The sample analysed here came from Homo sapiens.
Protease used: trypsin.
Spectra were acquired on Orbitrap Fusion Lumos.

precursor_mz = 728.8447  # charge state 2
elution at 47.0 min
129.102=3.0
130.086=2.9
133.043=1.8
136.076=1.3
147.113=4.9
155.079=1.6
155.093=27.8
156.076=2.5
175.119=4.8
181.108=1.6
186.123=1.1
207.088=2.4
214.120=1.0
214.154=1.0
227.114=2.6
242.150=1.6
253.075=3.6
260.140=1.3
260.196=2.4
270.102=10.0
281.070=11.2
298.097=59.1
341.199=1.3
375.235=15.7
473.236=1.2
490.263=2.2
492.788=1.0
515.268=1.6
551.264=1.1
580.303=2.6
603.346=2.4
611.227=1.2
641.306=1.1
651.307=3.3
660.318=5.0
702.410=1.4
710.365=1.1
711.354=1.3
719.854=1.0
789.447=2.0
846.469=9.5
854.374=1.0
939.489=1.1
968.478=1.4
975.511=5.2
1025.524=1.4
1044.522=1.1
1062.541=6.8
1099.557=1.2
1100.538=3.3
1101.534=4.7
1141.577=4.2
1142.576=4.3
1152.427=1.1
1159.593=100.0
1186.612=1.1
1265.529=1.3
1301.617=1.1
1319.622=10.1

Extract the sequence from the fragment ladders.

With m/z 728.8447 and charge 2+, the precursor has a neutral mass of 1455.675 Da.

The y ladder begins at 19.018 (water plus a proton) and is read from the C-terminus:
y1 175.119: +156.101 = R
y3 375.235: +200.116 = a gap that could be L/I + S, or T + V
y4 490.263: +115.028 = D
y5 603.346: +113.083 = L/I
y6 702.410: +99.064 = V
y7 789.447: +87.037 = S
y8 846.469: +57.022 = G
y9 975.511: +129.042 = E
y10 1062.541: +87.030 = S
y11 1159.593: +97.052 = P
y12 1319.622: +160.029 = C(+57.02)
Delta (MH+ - last y): 137.06 = H

b-ion series, N-terminus onward, starting at 1.007 (a proton):
b2 298.097: +297.090 = a gap that could be C(+57.02) + H
b(n) 611.227: +313.130 = a gap (residues unknown)

From these steps alone: HC(+57.02)PSEGSVLD(200.116 Da)R. L is written for L/I.

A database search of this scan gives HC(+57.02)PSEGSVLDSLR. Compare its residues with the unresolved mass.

Gap 200.116 -> SL (200.116)
The whole peptide comes to 1455.678 Da, against 1455.675 measured.

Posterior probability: 99%
Peak assignments:
133.043: immonium C(cam)
175.119: y1
270.102: a2
298.097: b2
375.235: y3
473.236: y4-NH3
490.263: y4
580.303: y11 2+
603.346: y5
611.227: b5
651.307: y12-H2O 2+
660.318: y12 2+
702.410: y6
789.447: y7
846.469: y8
975.511: y9
1044.522: y10-H2O
1062.541: y10
1141.577: y11-H2O
1142.576: y11-NH3
1159.593: y11
1301.617: y12-H2O
1319.622: y12